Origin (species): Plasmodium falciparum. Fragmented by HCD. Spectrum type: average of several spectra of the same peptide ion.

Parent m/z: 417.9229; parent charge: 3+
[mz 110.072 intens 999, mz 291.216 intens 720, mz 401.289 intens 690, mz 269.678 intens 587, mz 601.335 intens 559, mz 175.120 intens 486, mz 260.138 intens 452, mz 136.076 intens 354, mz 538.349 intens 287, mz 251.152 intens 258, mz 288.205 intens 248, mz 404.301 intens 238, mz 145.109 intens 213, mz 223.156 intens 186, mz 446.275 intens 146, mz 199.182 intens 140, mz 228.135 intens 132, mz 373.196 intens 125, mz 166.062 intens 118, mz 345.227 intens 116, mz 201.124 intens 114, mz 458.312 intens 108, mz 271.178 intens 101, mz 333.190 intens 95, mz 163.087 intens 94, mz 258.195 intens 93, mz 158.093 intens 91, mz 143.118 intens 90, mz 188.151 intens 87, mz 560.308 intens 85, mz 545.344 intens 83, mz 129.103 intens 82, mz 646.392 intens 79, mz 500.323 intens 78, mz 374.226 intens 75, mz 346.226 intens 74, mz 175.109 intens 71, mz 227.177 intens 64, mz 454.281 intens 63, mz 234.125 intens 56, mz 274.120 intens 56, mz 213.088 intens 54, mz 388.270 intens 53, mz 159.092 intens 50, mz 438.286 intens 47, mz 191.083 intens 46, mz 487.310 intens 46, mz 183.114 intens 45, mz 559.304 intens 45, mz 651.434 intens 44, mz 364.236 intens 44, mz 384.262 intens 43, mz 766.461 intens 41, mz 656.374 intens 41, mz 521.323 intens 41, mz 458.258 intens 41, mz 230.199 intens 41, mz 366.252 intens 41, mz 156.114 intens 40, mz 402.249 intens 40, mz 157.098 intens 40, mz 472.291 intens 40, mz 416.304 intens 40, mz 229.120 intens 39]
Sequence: [iTRAQ4plex]-DLIDIHLLR
Assignment confidence: near certain, 99%
Runners-up: none found
PTMs: an iTRAQ 4-plex tag on the N-terminus
Monoisotopic mass: 1250.7469 Da
Order taken from the database: none
Fragment ions: 110.072 (imm H), 145.109 (whole tag), 158.093 (y1-17), 175.120 (y1), 199.182 (int LI-28), 201.124 (int ID-28), 223.156 (int IH-28), 227.177 (int LI), 229.120 (int ID), 251.152 (int IH), 260.138 (b1), 269.678 (y4^2), 271.178 (y2-17), 288.205 (y2), 345.227 (a2), 364.236 (int IHL), 384.262 (y3-17), 401.289 (y3), 458.312 (a3), 521.323 (y4-17), 538.349 (y4), 601.335 (b4), 651.434 (y5), 766.461 (y6)